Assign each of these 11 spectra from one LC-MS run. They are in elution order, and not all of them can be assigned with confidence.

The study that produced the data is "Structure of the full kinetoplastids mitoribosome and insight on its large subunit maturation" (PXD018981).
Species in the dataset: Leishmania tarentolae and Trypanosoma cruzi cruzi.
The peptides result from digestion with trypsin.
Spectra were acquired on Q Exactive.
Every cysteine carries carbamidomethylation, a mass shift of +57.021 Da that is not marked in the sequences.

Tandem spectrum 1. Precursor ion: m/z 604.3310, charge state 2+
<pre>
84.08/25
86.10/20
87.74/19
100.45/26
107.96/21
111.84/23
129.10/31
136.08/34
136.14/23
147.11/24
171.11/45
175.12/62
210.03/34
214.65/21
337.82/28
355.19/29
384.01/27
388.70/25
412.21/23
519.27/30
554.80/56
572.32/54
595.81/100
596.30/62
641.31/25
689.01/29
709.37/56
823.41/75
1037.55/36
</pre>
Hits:
1. VATLNHNSVPR (confidence 99%)
Chemical formula: C51H86N18O16; Error: +0.4 ppm; Explained intensity: 55%; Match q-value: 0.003; Measured neutral mass: 1206.647 Da
Peaks accounted for:
- immonium L/I, 86.10
- b2, 171.11
- y1, 175.12
- y6^2, 355.19
- y7^2, 412.21
- y9^2, 519.27
- y10^2, 554.80
- y5, 572.32
- precursor-NH3^2, 595.81
- y6, 709.37
- y7, 823.41
- y9, 1037.55

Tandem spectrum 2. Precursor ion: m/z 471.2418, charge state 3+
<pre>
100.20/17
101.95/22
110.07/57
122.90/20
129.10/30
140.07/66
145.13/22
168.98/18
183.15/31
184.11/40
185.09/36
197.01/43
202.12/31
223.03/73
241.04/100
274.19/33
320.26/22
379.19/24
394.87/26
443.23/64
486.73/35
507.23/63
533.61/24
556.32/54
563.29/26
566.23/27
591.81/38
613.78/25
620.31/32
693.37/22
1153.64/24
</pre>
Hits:
1. QTPLSQHIGAM(ox)GR (confidence 90%)
Chemical formula: C58H98N20O19S; Error: -0.1 ppm; Explained intensity: 41%; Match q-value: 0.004; Measured neutral mass: 1410.704 Da
Peaks accounted for:
- immonium H, 110.07
- a2, 202.12
- y7^2, 379.19
- y11^3, 394.87
- y5-CH4SO, 443.23
- y9^2, 486.73
- y5, 507.23
- y6-CH4SO, 556.32
- internal-PLSQH, 563.29
- y11^2, 591.81
- y6, 620.31
- y7-CH4SO, 693.37

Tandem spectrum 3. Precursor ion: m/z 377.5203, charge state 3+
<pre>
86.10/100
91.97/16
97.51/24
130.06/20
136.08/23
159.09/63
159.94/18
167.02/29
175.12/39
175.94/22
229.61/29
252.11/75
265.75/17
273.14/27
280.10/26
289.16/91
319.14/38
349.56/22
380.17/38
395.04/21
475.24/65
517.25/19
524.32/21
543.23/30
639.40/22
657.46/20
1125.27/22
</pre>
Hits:
1. NHQYLWGGR (confidence 99%)
Chemical formula: C51H71N17O13; Error: -2.3 ppm; Explained intensity: 59%; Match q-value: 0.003; Measured neutral mass: 1129.539 Da
Peaks accounted for:
- immonium L/I, 86.10
- immonium Y, 136.08
- immonium W, 159.09
- y1, 175.12
- y4-NH3^2, 229.61
- b2, 252.11
- y3, 289.16
- b3, 380.17
- y4, 475.24
- b4, 543.23

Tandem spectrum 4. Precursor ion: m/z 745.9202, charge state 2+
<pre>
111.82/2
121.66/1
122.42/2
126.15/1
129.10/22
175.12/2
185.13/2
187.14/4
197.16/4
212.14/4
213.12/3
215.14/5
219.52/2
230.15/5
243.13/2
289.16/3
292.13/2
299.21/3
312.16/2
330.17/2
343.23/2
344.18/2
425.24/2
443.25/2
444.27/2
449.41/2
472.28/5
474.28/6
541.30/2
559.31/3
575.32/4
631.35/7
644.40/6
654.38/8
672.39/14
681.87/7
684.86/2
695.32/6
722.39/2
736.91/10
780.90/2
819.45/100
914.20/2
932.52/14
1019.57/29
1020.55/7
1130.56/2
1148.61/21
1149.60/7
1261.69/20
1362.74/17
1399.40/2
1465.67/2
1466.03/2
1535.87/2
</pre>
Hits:
1. KTLESLPFTGKGGR (confidence 99%)
Chemical formula: C66H111N19O20; Error: +0.4 ppm; Explained intensity: 79%; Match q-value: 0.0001; Measured neutral mass: 1489.826 Da
Peaks accounted for:
- y1, 175.12
- internal-TL-CO, 187.14
- b2-H2O, 212.14
- b2-NH3, 213.12
- internal-TL, 215.14
- b2, 230.15
- internal-LE, 243.13
- y3, 289.16
- internal-LES, 330.17
- b3, 343.23
- internal-TLE, 344.18
- internal-LESL, 443.25
- b4, 472.28
- y5, 474.28
- b5-H2O, 541.30
- b5, 559.31
- y6, 575.32
- y12^2, 631.35
- a6, 644.40
- b6-H2O, 654.38
- b6, 672.39
- y13^2, 681.87
- y7, 722.39
- precursor-H2O^2, 736.91
- y8, 819.45
- y9, 932.52
- y10, 1019.57
- y11, 1148.61
- y12, 1261.69
- y13, 1362.74

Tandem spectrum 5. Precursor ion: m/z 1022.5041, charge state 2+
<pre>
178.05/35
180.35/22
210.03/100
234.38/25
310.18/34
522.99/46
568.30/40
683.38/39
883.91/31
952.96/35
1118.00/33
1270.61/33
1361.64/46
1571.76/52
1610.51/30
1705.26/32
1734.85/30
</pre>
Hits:
1. SLCTGERGVIQCPLYYK (confidence 60%)
Measured neutral mass: 2042.994 Da
Peaks accounted for:
- y2, 310.18
- y5, 683.38
- b12, 1361.64
- b14, 1571.76
- b15, 1734.85

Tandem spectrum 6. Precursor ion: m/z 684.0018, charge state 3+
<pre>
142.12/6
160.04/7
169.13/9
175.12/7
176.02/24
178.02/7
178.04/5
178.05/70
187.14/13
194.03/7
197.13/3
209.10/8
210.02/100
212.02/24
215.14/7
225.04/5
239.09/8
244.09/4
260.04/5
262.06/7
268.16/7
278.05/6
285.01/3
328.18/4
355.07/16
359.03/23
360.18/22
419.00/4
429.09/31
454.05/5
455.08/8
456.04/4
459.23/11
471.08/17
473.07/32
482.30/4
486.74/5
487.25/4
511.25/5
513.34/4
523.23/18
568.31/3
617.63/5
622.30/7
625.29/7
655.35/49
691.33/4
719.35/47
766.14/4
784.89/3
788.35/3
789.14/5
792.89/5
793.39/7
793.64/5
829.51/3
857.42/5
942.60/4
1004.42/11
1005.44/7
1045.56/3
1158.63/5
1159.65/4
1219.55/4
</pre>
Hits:
1. LTPAVNENYTDIPVSNM(ox)R (confidence 90%)
Chemical formula: C87H140N24O31S; Error: -0.1 ppm; Explained intensity: 25%; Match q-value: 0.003; Measured neutral mass: 2048.984 Da
Peaks accounted for:
- y1, 175.12
- a2, 187.14
- b2-H2O, 197.13
- b2, 215.14
- y6-CH4SO^2, 328.18
- y6^2, 360.18
- y4-CH4SO, 459.23
- b5, 482.30
- y4, 523.23
- y5, 622.30
- y6-CH4SO, 655.35
- y6, 719.35

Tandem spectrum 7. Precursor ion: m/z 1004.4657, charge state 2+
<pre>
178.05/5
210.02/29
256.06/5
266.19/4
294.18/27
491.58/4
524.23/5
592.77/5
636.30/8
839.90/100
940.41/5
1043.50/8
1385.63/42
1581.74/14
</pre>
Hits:
1. DDVPPVPTTATYDTEQMK (confidence 90%)
Chemical formula: C86H134N20O33S; Error: +1.3 ppm; Explained intensity: 75%; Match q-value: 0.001; Measured neutral mass: 2006.917 Da
Peaks accounted for:
- internal-VPP, 294.18
- b5, 524.23
- y5, 636.30
- y15^2, 839.90
- y12, 1385.63
- y14, 1581.74

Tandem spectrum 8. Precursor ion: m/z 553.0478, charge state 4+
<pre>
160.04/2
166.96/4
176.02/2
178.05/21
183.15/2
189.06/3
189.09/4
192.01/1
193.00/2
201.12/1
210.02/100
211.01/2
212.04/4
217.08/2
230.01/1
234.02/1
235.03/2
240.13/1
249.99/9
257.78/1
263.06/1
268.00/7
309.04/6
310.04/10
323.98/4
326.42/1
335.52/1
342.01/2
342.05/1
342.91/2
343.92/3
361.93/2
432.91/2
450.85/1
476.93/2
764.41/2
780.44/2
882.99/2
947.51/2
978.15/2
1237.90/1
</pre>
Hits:
1. DTVEQNEALLRRPYYTLK (confidence 60%)
Measured neutral mass: 2208.162 Da
Peaks accounted for:
- a2, 189.09
- b2, 217.08
- y14^2, 882.99
- y15^2, 947.51

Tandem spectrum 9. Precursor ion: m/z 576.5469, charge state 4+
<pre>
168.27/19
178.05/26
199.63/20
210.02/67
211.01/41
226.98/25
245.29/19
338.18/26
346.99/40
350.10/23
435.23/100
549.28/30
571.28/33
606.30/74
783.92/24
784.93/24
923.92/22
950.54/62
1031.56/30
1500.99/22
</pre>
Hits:
1. EKEVMPGVNRVVLDMGNPYR (confidence 90%)
Chemical formula: C99H163N29O30S2; Error: +1.0 ppm; Explained intensity: 35%; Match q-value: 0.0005; Measured neutral mass: 2302.158 Da
Peaks accounted for:
- y2, 338.18
- y3, 435.23
- y4, 549.28
- y5, 606.30
- b14^2, 783.92

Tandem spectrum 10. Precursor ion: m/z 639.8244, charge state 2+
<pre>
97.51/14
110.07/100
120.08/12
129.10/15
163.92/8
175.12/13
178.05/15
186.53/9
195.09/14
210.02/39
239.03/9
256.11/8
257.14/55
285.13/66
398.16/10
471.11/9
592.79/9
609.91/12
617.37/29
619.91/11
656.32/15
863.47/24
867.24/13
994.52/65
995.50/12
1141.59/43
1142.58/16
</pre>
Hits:
1. HFMNFLSNIR (confidence 90%)
Chemical formula: C58H87N17O14S; Error: +0.3 ppm; Explained intensity: 60%; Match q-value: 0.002; Measured neutral mass: 1277.634 Da
Peaks accounted for:
- immonium H, 110.07
- immonium F, 120.08
- y1, 175.12
- a2, 257.14
- b2, 285.13
- b3-H2O, 398.16
- y7, 863.47
- y8, 994.52
- y9, 1141.59

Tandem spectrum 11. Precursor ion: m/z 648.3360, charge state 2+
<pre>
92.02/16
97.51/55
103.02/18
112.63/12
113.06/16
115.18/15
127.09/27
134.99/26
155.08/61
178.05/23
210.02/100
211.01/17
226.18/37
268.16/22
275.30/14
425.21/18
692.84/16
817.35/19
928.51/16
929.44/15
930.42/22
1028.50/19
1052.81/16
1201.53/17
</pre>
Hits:
1. GPIVLEFDSYR (confidence 90%)
Chemical formula: C60H90N14O18; Error: +1.3 ppm; Explained intensity: 26%; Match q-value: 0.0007; Measured neutral mass: 1294.657 Da
Peaks accounted for:
- a2, 127.09
- b2, 155.08
- b3, 268.16
- y3, 425.21
- y7, 929.44
- y8, 1028.50